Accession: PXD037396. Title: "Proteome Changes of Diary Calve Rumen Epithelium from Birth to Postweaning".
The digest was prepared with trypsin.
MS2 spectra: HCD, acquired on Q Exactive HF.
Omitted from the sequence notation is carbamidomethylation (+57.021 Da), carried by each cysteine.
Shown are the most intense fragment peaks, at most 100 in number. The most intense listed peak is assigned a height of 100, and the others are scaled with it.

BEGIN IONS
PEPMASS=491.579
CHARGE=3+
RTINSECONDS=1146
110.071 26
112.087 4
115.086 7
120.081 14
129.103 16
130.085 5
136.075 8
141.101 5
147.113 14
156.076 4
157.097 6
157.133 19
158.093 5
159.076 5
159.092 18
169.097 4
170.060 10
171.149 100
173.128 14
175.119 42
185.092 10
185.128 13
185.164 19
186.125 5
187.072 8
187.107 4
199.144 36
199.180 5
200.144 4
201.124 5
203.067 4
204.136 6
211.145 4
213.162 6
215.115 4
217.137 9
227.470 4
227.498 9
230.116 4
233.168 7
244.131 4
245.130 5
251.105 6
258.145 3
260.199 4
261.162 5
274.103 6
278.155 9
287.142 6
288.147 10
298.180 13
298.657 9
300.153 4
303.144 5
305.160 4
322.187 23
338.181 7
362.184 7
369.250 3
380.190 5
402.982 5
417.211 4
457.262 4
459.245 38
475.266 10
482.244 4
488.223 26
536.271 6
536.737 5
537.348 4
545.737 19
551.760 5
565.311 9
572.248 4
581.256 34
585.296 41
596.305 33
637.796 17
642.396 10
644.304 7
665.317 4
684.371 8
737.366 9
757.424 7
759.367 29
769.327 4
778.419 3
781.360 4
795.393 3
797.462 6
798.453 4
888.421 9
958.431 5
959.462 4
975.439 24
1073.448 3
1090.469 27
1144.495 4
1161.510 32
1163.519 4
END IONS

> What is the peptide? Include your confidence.
VVIADSEYHHFR
Probability correct: 0.99
Lower-ranked matches: nothing close

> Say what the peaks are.
110.071 imm. H | 112.087 imm. R-NH3 | 120.081 imm. F | 136.075 imm. Y | 157.133 IA-CO internal | 158.093 y1-NH3 | 159.076 AD-CO internal | 171.149 a2 | 175.119 y1 | 185.128 IA internal | 187.072 AD internal | 199.144 b2 | 203.067 DS internal | 274.103 ADS internal | 298.657 y4++ | 300.153 IAD internal | 305.160 y2-NH3 | 322.187 y2 | 380.190 y5++ | 459.245 y3 | 488.223 y7++ | 536.737 y8-H2O++ | 545.737 y8++ | 572.248 y9-H2O++ | 581.256 y9++ | 596.305 y4 | 637.796 y10++ | 759.367 y5 | 975.439 y7 | 1073.448 y8-NH3 | 1090.469 y8 | 1161.510 y9

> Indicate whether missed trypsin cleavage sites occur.
No missed cleavages.